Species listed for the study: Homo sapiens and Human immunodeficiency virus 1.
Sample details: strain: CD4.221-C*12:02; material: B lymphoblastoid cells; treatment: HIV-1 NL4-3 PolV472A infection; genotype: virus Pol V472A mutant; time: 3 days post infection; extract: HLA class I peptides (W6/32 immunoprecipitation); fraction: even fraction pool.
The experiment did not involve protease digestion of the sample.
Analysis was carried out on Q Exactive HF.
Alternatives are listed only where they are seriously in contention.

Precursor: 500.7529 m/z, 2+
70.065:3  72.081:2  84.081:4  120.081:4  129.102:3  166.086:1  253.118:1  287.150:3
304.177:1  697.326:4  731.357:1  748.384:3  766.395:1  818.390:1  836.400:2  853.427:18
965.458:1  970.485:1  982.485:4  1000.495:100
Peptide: FRSGGSRSF (99%)
Modifications: none
Molecular formula: C43H65N15O13
Precursor mass error: +2.6 ppm
Share of listed intensity explained: 88%
Backbone bonds with an ion: 4 of 8
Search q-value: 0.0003
Protein match: Keratin, type II cytoskeletal 5 (KRT5, P13647)
Residues: 9-17
Taxon: Homo sapiens
Order not fixed by the main ion series: S3-R7
What each peak is: y1 (166.086); y2 (253.118); y7 (697.326); y8 (853.427); b2 (304.177); b7 (748.384); y8-NH3 (836.400); b2-NH3 (287.150); b7-NH3 (731.357); b8-NH3 (818.390); parent (1000.495); immonium F (120.081)